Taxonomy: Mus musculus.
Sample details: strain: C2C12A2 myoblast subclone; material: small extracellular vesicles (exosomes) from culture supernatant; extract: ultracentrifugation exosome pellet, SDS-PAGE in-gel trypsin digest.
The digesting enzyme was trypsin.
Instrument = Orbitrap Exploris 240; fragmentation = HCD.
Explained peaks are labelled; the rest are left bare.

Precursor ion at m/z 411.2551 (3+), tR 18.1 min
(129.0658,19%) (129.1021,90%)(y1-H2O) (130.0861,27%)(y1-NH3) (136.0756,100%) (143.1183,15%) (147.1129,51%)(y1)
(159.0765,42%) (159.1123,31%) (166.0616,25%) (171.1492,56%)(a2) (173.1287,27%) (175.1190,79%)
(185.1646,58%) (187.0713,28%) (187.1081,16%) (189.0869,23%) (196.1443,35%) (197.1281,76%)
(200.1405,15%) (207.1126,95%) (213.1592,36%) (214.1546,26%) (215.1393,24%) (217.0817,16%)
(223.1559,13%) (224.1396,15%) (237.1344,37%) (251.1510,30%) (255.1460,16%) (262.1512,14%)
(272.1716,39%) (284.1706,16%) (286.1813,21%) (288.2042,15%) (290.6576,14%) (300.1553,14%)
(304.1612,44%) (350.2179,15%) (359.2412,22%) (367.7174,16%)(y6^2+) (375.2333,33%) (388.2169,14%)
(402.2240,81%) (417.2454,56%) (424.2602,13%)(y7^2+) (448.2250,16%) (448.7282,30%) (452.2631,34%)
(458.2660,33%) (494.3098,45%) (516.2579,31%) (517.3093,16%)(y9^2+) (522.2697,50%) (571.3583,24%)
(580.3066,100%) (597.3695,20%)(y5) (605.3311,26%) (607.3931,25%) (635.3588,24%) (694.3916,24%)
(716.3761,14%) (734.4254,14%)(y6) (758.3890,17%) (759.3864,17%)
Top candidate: VVSVLHHLSIK
Estimated probability: 0.90
Competing matches: none close
Formula: C57H98N16O14; Calculated monoisotopic mass: 1230.7448 Da; Mass error: -1.1 ppm; Backbone bonds with an ion: 5 of 10; Species: Mus musculus; Measured neutral mass: 1230.743 Da